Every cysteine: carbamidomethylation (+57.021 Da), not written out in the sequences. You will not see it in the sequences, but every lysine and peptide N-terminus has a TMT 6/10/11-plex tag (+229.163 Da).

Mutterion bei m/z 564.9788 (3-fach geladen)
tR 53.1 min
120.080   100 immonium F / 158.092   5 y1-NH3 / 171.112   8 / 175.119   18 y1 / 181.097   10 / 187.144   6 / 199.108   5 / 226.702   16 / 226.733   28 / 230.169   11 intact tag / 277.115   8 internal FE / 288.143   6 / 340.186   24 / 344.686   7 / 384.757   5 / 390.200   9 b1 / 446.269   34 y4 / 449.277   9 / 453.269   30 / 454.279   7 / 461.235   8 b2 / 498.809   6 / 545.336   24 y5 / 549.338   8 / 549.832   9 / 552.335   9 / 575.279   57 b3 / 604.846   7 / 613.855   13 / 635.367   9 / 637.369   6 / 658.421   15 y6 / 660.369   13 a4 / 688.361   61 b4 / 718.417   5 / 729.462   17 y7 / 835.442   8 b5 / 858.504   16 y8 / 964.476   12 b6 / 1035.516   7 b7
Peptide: CANIFEALVGTLR, probability 99%
PTMs: only the fixed ones
Molecular formula: C72[13C]4H126N19[15N]O21S
Share of listed intensity explained: 64%
Bond coverage: 10 of 12
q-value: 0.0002
Neutral mass: 1691.915 Da

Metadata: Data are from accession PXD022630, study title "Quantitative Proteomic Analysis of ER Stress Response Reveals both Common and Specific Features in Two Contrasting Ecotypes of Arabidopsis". Source organism: Arabidopsis thaliana. Recorded for this sample: material: whole seedlings. enzyme=trypsin. The instrument in this experiment was Q Exactive; ions were fragmented by HCD.